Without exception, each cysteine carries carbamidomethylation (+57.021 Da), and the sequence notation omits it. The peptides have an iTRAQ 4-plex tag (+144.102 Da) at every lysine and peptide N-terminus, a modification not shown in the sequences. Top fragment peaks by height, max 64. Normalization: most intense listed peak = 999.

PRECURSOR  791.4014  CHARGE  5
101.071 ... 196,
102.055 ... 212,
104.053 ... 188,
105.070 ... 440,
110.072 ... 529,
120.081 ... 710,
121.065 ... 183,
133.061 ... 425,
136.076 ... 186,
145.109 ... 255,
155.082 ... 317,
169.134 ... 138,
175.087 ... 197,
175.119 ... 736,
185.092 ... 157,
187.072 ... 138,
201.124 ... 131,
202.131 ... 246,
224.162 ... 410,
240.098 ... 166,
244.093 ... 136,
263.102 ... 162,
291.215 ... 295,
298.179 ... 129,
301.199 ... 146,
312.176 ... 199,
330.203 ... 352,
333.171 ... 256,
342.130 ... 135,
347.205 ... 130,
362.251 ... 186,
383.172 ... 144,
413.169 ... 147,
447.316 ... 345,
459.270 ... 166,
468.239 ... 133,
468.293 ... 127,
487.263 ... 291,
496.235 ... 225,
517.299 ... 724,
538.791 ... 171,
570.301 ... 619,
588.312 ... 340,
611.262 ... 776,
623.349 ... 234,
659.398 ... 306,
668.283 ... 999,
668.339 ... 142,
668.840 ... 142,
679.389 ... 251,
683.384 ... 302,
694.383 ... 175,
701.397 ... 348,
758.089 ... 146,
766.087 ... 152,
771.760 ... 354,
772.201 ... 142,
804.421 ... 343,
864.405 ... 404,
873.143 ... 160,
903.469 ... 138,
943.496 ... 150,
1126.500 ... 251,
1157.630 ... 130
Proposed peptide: GMYDGPVFDLTTTPKGGTPAGSTRGS[Phospho]PTRPNPPVR
P(correct): 0.40
Runners-up: GMYDGPVFDLTTT[Phospho]PKGGTPAGSTRGSPTRPNPPVR 0.20; GMYDGPVFDLTTTPKGGT[Phospho]PAGSTRGSPTRPNPPVR 0.10; GMYDGPVFDLT[Phospho]TTPKGGTPAGSTRGSPTRPNPPVR 0.05
The peaks do not settle the modification site.
Annotated peaks, taking the likeliest candidate: 104.053 M immonium | 120.081 F immonium | 136.076 Y immonium | 145.109 whole tag | 175.119 y1 | 202.131 b1 | 333.171 b2 | 468.239 a3 | 468.293 y4 | 496.235 b3 | 517.299 y9²⁺ | 570.301 int(PAGSTR) | 611.262 b4 | 668.283 b5 | 679.389 y6 | 804.421 y22³⁺ | 864.405 b7 | 1126.500 b9

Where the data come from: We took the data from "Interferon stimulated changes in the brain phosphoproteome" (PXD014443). The sample material stems from Mus musculus. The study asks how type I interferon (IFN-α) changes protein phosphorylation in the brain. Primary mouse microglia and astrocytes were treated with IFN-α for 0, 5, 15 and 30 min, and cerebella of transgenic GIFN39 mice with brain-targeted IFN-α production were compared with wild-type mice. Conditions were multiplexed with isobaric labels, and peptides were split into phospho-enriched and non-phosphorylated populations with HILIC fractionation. Sample conditions: material: primary astrocytes; extract: singly phosphorylated peptides; fraction: 2. Peptides were produced with trypsin as the protease. Spectrometer: Q Exactive.